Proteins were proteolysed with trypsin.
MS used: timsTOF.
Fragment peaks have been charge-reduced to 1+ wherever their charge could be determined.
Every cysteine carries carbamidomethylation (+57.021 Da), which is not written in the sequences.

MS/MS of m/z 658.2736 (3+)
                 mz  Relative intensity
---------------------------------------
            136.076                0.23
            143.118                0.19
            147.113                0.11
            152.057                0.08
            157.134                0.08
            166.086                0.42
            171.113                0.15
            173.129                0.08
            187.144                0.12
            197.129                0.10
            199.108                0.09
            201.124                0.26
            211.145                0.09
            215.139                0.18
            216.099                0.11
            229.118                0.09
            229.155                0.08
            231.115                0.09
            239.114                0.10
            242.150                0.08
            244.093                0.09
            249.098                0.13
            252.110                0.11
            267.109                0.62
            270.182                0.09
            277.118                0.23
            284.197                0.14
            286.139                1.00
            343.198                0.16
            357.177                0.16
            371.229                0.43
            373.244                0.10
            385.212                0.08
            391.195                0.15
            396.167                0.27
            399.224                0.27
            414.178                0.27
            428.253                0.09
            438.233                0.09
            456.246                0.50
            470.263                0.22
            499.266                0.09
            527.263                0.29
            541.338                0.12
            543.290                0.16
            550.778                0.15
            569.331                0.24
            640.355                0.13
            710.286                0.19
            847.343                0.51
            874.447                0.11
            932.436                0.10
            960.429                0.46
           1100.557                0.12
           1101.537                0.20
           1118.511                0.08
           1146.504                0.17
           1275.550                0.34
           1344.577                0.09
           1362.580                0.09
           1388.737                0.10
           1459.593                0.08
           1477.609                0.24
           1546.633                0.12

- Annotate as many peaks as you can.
  847.34 [b7] | 960.43 [b8] | 166.09 [y1] | 1275.55 [b10] | 1477.61 [b12] | 277.12 [y2-H2O] | 710.29 [b6] | 1146.50 [b9] | 1546.63 [b13-H2O] | 252.11 [b2] | 932.44 [a8] | 1362.58 [b11] | 1344.58 [b11-H2O] | 1459.59 [b12-H2O] | 1118.51 [a9]

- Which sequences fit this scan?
  #1 HNNDTQHIWESDSNEF	firm, 99%

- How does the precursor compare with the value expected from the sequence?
  The m/z should be 658.2734 in theory, so the error is +0.3 ppm.

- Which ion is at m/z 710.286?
  It is b6 at m/z 710.286: the first 6 residues (HNNDTQ), charge 1+.

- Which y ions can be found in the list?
  y1.

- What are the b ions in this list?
  b2, b6, b7, b8, b9, b10, b11 and b12.